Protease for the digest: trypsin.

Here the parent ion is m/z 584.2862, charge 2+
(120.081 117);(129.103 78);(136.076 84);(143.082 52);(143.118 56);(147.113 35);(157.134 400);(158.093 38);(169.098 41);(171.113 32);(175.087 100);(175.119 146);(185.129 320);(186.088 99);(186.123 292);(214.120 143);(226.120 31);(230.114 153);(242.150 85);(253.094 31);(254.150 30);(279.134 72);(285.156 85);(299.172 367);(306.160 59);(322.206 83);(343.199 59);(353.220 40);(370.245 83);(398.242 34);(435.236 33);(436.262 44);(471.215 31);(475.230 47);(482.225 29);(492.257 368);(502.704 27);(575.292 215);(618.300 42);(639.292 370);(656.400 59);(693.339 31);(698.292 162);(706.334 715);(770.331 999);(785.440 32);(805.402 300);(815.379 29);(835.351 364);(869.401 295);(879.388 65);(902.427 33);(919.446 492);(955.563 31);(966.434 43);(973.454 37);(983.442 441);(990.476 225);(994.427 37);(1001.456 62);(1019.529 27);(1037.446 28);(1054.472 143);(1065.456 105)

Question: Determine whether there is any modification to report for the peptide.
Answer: Yes, this peptide carries oxidation on M6.

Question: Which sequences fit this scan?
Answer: {"LANVMM(ox)GPYR": 0.99}

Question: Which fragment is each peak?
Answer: 175.12 y1+, 435.24 y3+, 492.26 y4+, 639.29 y5+, 770.33 y6+, 869.40 y7+, 983.44 y8+, 1054.47 y9+, 185.13 b2+, 299.17 b3+, 398.24 b4+, 158.09 y1-NH3+, 475.23 y4-NH3+, 575.29 y5-CH4SO+, 706.33 y6-CH4SO+, 805.40 y7-CH4SO+, 919.45 y8-CH4SO+, 990.48 y9-CH4SO+, 1037.45 y9-NH3+, 157.13 a2+, 370.25 a4+, 186.09 internal-AN, 186.12 internal-NV-CO, 214.12 internal-NV, 285.16 internal-ANV, 136.08 Imm-Y